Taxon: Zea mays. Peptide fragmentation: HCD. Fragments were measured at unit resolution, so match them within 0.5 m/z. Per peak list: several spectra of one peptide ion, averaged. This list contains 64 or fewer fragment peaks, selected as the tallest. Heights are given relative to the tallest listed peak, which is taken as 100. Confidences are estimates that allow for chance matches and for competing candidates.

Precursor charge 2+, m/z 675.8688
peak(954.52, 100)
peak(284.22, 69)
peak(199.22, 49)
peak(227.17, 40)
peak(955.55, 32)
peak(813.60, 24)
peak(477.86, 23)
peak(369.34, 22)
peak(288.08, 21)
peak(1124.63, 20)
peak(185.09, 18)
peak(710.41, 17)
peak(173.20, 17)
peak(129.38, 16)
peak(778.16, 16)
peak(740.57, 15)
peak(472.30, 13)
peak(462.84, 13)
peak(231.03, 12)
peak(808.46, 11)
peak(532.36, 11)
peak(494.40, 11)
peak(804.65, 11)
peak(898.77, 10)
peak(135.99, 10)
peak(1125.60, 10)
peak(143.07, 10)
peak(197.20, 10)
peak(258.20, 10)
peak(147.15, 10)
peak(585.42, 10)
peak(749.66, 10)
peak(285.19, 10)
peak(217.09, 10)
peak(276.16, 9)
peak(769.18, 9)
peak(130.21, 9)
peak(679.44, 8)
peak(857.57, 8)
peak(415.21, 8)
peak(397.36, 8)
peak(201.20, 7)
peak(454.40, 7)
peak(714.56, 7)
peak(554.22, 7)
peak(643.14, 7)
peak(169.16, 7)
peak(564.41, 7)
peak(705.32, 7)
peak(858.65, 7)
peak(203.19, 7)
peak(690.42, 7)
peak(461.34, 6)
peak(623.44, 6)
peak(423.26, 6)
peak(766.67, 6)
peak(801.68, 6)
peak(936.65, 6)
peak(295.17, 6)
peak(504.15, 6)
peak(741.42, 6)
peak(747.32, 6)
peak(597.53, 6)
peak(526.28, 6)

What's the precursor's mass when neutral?
Subtract 1.00728 from the m/z and multiply the result by 2: 1349.723 Da.

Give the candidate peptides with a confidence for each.
1. LLGLPFSEAFEK: 99%

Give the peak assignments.
y1 147.15 | y2 276.16 | y3 423.26 | y6 710.41 | y8 954.52 | y8(2+) 477.86 | y10 1124.63 | b2 227.17 | b3 284.22 | b4 397.36 | b8 857.57 | y2-18 258.20 | a2 199.22 | a4 369.34 | b5 or y4 494.40 | y8+i 955.55 | y10+i 1125.60

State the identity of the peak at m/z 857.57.
That's b8 at m/z 857.57, in other words the first 8 residues (LLGLPFSE), charge 1+.

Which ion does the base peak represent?
m/z 954.52 is labelled y8, which refers to the last 8 residues (PFSEAFEK), charge 1+.

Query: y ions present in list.
y1, y2, y3, y6, y8 and y10.

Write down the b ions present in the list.
b2, b3, b4 and b8.